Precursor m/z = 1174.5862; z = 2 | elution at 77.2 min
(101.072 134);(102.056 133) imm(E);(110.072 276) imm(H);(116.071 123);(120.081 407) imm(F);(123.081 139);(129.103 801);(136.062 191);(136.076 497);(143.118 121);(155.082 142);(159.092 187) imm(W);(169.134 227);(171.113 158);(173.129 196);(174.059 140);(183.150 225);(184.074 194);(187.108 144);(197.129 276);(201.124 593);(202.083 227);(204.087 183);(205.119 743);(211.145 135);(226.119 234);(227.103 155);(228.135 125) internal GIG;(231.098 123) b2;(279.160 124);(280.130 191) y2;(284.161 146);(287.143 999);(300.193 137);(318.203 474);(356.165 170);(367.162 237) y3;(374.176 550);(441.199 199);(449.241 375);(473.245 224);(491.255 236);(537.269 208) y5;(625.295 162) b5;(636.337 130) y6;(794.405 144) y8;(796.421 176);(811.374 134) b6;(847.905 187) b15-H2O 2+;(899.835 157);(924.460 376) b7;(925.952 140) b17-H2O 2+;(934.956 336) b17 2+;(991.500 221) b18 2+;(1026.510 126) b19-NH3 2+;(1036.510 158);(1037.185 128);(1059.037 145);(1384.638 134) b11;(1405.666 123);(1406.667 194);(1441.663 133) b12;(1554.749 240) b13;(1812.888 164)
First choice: TEKHEWITTEEGIGTVGISNF
Match probability: 99%
Runners-up: none found
Modified residues: none
Formula: C104H158N26O36
Precursor error: +10.5 ppm
Bond coverage: 12 of 20
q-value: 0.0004
Protein match: Glycine cleavage system H protein, mitochondrial (Gcsh, Q91WK5)
Residues: 51-71
Organism: Mus musculus
Measured neutral mass: 2347.158 Da

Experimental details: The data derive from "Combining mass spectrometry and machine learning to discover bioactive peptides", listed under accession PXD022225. The biological source of the sample is Mus musculus. Recorded for this sample: material: brain; strain: C57BL/KS; genotype: Lepr db/+; health: lean control; time: age 15 weeks. Measurement was carried out with no protease digestion. Fragmentation mode: HCD.